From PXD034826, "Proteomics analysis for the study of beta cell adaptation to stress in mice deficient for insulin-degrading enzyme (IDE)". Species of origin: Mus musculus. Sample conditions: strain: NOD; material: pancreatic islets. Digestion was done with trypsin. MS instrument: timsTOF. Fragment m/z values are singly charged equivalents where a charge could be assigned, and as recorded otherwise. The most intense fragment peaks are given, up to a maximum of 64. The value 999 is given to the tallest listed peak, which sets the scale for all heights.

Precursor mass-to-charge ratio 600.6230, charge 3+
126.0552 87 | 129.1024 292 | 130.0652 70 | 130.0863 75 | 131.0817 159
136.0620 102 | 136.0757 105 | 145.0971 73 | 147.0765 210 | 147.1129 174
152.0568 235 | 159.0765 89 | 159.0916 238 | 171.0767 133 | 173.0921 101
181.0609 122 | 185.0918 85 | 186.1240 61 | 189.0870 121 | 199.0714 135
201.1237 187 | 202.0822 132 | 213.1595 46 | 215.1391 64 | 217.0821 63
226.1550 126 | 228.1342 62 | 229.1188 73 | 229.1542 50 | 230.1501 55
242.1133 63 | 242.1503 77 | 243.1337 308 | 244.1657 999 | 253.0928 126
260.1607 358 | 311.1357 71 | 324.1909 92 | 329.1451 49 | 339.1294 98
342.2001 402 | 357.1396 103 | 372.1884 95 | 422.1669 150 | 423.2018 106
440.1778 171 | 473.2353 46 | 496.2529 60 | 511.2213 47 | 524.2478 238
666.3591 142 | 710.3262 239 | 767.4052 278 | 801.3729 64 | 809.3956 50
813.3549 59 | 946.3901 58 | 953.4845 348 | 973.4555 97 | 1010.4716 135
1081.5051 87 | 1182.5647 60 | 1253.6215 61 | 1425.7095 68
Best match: ESGTTASNVWTGLHDPK - 99%
PTMs: none; Formula: C77H118N22O28; Theoretical neutral mass: 1798.8486 Da; Precursor mass error: -0.8 ppm; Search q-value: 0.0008; Residues the ladder does not order: E1-S2, G3-T4, T5-A6, S7-V9, G12-L13, H14-D15
Ions assigned: 244.1657 y2, 953.4845 y8, 129.1024 y1-H2O, 767.4052 y7, 159.0916 imm(W), 147.1129 y1, 666.3591 y6, 199.0714 b2-H2O, 226.1550 y2-H2O, 189.0870 a2, 423.2018 internal GLHD, 357.1396 b4-H2O, 372.1884 internal ASNV, 130.0863 y1-NH3, 1425.7095 y13, 217.0821 b2, 1253.6215 y11, 496.2529 y4